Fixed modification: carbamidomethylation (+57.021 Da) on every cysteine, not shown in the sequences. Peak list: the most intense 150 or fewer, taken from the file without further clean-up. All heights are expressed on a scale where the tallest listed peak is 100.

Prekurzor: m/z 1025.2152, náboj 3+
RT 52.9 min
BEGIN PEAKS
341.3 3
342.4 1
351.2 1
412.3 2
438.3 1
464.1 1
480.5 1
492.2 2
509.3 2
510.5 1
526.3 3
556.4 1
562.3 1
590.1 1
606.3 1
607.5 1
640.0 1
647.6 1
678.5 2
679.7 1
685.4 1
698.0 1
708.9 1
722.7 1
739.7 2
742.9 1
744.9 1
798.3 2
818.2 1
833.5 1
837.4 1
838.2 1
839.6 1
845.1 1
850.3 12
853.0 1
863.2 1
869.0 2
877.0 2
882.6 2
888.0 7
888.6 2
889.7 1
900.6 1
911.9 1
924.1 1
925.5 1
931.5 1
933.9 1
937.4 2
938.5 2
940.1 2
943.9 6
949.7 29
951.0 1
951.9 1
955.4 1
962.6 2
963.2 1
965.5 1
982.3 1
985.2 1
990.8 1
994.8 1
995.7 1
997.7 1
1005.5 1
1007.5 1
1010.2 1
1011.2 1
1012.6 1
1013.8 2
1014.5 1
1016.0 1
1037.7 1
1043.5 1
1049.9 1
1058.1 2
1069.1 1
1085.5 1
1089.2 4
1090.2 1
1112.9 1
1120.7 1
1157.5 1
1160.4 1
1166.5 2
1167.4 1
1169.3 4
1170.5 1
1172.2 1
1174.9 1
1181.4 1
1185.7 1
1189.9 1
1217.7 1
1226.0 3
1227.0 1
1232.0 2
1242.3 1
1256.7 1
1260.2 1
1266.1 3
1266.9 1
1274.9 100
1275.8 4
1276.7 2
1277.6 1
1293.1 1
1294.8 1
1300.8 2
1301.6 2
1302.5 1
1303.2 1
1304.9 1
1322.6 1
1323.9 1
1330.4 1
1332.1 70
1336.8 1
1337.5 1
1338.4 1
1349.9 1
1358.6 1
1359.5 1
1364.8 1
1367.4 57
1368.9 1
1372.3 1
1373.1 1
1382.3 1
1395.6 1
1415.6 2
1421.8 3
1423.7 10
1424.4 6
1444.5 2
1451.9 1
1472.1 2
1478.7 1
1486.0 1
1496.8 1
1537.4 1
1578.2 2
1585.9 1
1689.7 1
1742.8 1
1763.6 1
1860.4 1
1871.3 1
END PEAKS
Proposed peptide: NIIANPNCSTIQAVVALKPLYDAFGIDR
How sure: fairly high
Next best: n/a
Modifications: only the fixed ones
Formula: C137H221N37O41S
Theoretical neutral mass: 3072.6066 Da
Precursor error: +5.6 ppm
Explained intensity: 65%
Cleavages seen: 7 of 27
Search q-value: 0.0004
Measured neutral mass: 3072.624 Da
Stretches of unproven order: N1-I2, P6-N7, S9-V14, V15-R28
Peak identities:
341.3	b(3)
509.3	b(5)-NH3
510.5	b(5)-NH3 iso1
526.3	b(5)
850.3	y(23)^3
949.7	y(26)^3
1089.2	y(20)^2
1169.3	y(21)^2
1274.9	y(23)^2
1332.1	y(24)^2
1367.4	y(25)^2
1423.7	y(26)^2
1578.2	y(14)

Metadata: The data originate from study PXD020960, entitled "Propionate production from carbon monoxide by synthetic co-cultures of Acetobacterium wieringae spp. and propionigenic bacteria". Species listed for the study: Acetobacterium wieringae and Anaerotignum neopropionicum DSM 3847. Conditions of this sample: strain: Acetobacterium wieringae strain JM + Anaerotignum neopropionicum DSM 3847; material: cell pellet; treatment: carbon monoxide with 20 mM acetate; medium: basal medium with 1 mM formate, 0.1 g/L yeast extract, 20 mM acetate, CO/N2/CO2 (50:30:20) headspace; time: day 4; extract: SDS lysate, in-gel trypsin digest; fraction: gel slice 2. The protein sample was treated with trypsin for digestion. Run on LTQ Orbitrap, fragmented with CID. MS2 resolution: low (0.5 m/z tolerance).